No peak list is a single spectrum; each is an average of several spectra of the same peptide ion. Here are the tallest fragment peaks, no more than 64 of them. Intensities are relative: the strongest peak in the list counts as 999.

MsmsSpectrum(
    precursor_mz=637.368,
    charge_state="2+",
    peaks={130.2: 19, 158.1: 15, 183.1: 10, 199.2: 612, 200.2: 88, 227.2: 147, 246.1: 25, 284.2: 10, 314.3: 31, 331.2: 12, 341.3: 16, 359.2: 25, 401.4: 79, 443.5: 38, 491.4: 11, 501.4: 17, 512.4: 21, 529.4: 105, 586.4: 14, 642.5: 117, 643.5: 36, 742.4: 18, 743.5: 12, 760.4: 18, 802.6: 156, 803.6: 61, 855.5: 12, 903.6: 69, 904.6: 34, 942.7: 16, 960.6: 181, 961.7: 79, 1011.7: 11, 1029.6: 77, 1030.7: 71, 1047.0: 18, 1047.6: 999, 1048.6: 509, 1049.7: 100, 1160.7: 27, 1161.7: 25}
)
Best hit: LISGTC(cam)LQLLR
Conf.: 99%
Other possibilities: none
Modifications: carbamidomethylation on C6 | Share of listed intensity explained: 87% | Bond coverage: 8 of 10 | Order taken from the database: L9-R11
Matched peaks:
ion	m/z
a(2)	199.2
b(2)	227.2
b(3)	314.3
y(3)	401.4
y(7)-H2O 2+	443.5
y(4)-NH3	512.4
y(4)	529.4
y(5)	642.5
y(5) isotope	643.5
y(6)	802.6
y(6) isotope	803.6
b(8)-H2O	855.5
y(7)	903.6
y(7) isotope	904.6
y(8)	960.6
y(8) isotope	961.7
y(9)-H2O	1029.6
y(9)	1047.6
y(9) isotope	1048.6
y(10)	1160.7
y(10) isotope	1161.7

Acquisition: Origin (species): Zea mays. Fragmentation used: HCD. Low-resolution MS/MS; allow 0.5 m/z on fragment masses.